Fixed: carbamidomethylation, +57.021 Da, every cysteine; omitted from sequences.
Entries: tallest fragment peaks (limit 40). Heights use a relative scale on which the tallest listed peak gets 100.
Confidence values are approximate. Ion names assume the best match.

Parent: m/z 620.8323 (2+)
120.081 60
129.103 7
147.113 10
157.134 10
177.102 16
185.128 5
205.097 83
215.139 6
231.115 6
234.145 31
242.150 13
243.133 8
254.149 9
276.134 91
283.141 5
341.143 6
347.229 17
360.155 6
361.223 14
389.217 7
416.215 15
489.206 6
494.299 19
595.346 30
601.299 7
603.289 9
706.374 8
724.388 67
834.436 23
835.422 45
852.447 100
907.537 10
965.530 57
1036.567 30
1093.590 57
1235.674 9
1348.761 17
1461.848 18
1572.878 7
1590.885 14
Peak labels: 147.113 y1 +K | 234.145 y2 +S | 347.229 y3 +L | 494.299 y4 +F | 595.346 y5 +T | 724.388 y6 +E | 852.447 y7 +Q | 965.530 y8 +L | 1036.567 y9 +A | 1093.590 y10 +G | 205.097 b2 +FG | 276.134 b3 +A | 389.217 b4 +L | 129.103 y1-H2O | 706.374 y6-H2O | 834.436 y7-H2O | 835.422 y7-NH3 | 177.102 a2 | 361.223 a4 | 157.134 int(AL-CO) | 185.128 int(AL) | 242.150 int(LQ) | 120.081 immonium F
ID: FGALQETFLSK
Confidence: 0.99
Molecular formula: C58H89N13O17
Precursor mass error: +0.1 ppm
Matched intensity: 84%
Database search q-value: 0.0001
Species: Trichoplusia ni
Observed mass: 1239.650 Da

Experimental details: Organisms in this study: Spodoptera frugiperda and Trichoplusia ni. Experimental condition: strain: High Five; material: cells; extract: tryptic peptides, high pH reversed-phase prefractionated; method: MaxQuant Andromeda peak list, HCD FTMS. Digestion was done with trypsin. The software merged each recognised isotope cluster into one peak at charge 1.